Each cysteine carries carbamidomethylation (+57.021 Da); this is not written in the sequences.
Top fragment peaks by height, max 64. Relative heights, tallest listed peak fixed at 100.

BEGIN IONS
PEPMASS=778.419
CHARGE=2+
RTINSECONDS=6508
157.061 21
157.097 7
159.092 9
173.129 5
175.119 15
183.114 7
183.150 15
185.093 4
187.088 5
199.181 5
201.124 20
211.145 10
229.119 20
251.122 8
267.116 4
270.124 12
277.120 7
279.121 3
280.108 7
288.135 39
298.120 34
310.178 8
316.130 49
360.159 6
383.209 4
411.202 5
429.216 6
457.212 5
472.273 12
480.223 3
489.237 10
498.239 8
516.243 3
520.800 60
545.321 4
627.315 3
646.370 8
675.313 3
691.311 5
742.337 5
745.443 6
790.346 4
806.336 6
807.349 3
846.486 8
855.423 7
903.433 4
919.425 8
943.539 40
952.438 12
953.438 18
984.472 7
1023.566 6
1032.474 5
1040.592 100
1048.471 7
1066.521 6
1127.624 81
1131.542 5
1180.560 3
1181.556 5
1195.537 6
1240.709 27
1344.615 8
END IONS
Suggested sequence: EWISPPTVTWAIR, probability 0.99
Explained intensity: 67% | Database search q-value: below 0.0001 | Protein's organism: Bombyx mori | Neutral mass: 1554.823 Da | Stretches of unproven order: E1-W2, W10-I12
Matched peaks: y1 (175.119) | y4 (545.321) | y5 (646.370) | y6 (745.443) | y7 (846.486) | y8 (943.539) | y8^2 (472.273) | y9 (1040.592) | y9^2 (520.800) | y10 (1127.624) | y11 (1240.709) | b2 (316.130) | b3 (429.216) | b4 (516.243) | y9-NH3 (1023.566) | b2-H2O (298.120) | b3-H2O (411.202) | b4-H2O (498.239) | a2 (288.135) | internal SP-CO (157.097) | internal IS-CO (173.129) | internal IS-H2O (183.114) | internal SP (185.093) | internal IS (201.124) | immonium W (159.092)
Probable co-eluting peptide: LDMFELDSFM(+15.99)YK (2+), giving b2 (229.119) | y2 (310.178) | b3 (360.159) | y3 (457.212) | y5 (691.311) | y6 (806.336) | y7 (919.425) | y8 (1048.471) | y9 (1195.537)

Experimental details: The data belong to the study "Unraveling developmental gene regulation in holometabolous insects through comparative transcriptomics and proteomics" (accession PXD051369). Source organism: Bombyx mori. Sample conditions: material: whole animal; time: pupa, day 3 post-pupation; stage: pupa. Peptides were generated by digestion with trypsin. MS instrument: Orbitrap Exploris 480 | fragmentation: HCD.